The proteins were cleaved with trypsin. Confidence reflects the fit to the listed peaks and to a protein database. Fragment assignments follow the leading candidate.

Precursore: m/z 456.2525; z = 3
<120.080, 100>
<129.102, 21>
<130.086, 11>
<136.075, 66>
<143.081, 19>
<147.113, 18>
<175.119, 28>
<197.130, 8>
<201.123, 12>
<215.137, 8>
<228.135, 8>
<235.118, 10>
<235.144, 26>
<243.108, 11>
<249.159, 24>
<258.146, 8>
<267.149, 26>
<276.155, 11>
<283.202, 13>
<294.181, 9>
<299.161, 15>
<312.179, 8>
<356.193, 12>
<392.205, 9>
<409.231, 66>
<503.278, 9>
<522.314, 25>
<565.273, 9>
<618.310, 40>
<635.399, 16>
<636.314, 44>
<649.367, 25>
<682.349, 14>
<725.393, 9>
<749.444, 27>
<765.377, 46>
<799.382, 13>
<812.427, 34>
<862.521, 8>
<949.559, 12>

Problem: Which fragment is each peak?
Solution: 143.081 [b2], 175.119 [y1], 312.179 [y2], 392.205 [y3-NH3], 409.231 [y3], 522.314 [y4], 618.310 [b7], 635.399 [y5], 749.444 [y6], 862.521 [y7], 949.559 [y8]

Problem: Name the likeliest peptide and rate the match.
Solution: AASSTSLNILPHR
Certainty: confident, 99%

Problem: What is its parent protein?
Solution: DNA replication licensing factor MCM3 (MCM3, P24279), residues 83 to 95.

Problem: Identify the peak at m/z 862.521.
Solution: The identity of the m/z 862.521 peak is y7: the last 7 residues (LNILPHR), charge 1+.

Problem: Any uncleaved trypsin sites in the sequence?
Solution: No missed cleavages.

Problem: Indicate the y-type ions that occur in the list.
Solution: y1, y2, y3, y4, y5, y6, y7 and y8.